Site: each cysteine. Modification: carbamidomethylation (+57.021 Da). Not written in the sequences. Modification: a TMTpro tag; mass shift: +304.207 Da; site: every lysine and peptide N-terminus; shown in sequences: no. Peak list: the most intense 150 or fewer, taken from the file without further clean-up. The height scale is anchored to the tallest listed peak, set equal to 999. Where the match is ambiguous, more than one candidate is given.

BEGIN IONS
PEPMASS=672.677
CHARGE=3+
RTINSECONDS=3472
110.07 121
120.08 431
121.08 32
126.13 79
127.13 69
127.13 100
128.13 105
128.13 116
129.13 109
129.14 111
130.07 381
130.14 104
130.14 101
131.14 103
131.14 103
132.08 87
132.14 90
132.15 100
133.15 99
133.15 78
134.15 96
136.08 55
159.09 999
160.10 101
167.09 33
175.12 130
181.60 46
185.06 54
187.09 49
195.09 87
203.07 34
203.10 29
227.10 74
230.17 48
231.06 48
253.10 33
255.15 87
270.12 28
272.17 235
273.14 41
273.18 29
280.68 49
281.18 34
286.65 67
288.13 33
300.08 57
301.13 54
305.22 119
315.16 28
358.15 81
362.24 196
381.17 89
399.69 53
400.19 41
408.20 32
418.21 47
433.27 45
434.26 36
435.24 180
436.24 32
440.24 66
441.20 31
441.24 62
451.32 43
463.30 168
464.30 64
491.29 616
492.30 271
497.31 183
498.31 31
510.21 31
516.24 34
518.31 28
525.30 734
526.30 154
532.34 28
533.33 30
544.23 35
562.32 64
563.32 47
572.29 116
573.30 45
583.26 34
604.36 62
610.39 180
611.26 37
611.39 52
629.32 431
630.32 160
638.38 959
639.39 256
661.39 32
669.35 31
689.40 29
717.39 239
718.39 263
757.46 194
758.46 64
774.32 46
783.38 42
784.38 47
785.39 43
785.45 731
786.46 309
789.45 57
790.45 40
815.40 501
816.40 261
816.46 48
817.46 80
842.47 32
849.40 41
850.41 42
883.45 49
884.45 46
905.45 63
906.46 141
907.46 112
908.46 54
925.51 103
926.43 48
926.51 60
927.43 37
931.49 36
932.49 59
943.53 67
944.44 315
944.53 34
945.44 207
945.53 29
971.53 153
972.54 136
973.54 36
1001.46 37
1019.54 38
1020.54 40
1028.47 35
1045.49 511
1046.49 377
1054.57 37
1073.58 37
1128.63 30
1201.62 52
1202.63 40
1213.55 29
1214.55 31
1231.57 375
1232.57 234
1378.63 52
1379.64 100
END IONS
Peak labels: 175.12 [y1+]; 272.17 [y2+]; 435.24 [y3+]; 572.29 [y4+]; 286.65 [y4++]; 629.32 [y5+]; 315.16 [y5++]; 815.40 [y6+]; 408.20 [y6++]; 944.44 [y7+]; 1045.49 [y8+]; 1231.57 [y9+]; 1378.63 [y10+]; 362.24 [b1+]; 525.30 [b2+]; 638.38 [b3+]; 785.45 [b4+]; 971.53 [b5+]; 1201.62 [b7+]; 255.15 [y2-NH3+]; 418.21 [y3-NH3+]; 399.69 [y6-NH3++]; 926.43 [y7-H2O+]; 1028.47 [y8-NH3+]; 1213.55 [y9-H2O+]; 1054.57 [b6-H2O+]; 497.31 [a2+]; 610.39 [a3+]; 757.46 [a4+]; 167.09 [int. GH-CO]; 195.09 [int. GH]; 270.12 [int. WT-H2O]; 273.14 [int. HY-CO]; 288.13 [int. WT]; 301.13 [int. HY]; 358.15 [int. GHY]; 381.17 [int. WGH]; 510.21 [int. EWGH]; 544.23 [int. WGHY]; 110.07 [imm. H]; 120.08 [imm. F]; 136.08 [imm. Y]; 159.09 [imm. W]; 305.22 [intact tag]; 126.13 [reporter ion]; 127.13 [reporter ion]; 127.13 [reporter ion]; 128.13 [reporter ion]; 128.13 [reporter ion]; 129.13 [reporter ion]; 129.14 [reporter ion]; 130.14 [reporter ion]; 130.14 [reporter ion]; 131.14 [reporter ion]; 131.14 [reporter ion]; 132.14 [reporter ion]; 132.15 [reporter ion]; 133.15 [reporter ion]; 133.15 [reporter ion]; 134.15 [reporter ion]; 121.08 [imm. F M+1]; 160.10 [imm. W M+1]; 273.18 [y2+ M+1]; 400.19 [y6-NH3++ M+1]; 436.24 [y3+ M+1]; 498.31 [a2+ M+1]; 526.30 [b2+ M+1]; 573.30 [y4+ M+1]; 611.39 [a3+ M+1]; 630.32 [y5+ M+1]; 639.39 [b3+ M+1]; 758.46 [a4+ M+1]; 786.46 [b4+ M+1]; 816.40 [y6+ M+1]; 927.43 [y7-H2O+ M+1]; 945.44 [y7+ M+1]; 972.54 [b5+ M+1]; 973.54 [b5+ M+2]; 1046.49 [y8+ M+1]; 1202.63 [b7+ M+1]; 1214.55 [y9-H2O+ M+1]; 1232.57 [y9+ M+1]
First choice: GYLFWTEWGHYPR
Probability correct: 99%
Theoretical neutral mass: 2015.0015 Da
Intensity explained: 72%
Backbone bonds with an ion: 12 of 12
Taxon: Mus musculus
Residues whose order the peaks leave open: none
Looks chimeric with: EVAGQVGVPLQDLMVR (3+, m/z 672.38): 518.31 [y4+]; 533.33 [b2+]; 604.36 [b3+]; 661.39 [b4+]; 789.45 [b5+]; 945.53 [b7+]

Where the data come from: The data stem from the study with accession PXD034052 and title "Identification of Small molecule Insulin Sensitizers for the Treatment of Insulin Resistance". Species: Mus musculus. Recorded for this sample: multiplex: pooled TMTpro-16plex channels of mixed experimental conditions. The digesting enzyme was trypsin. Tandem mass spectra were obtained on Orbitrap Eclipse by means of HCD fragmentation.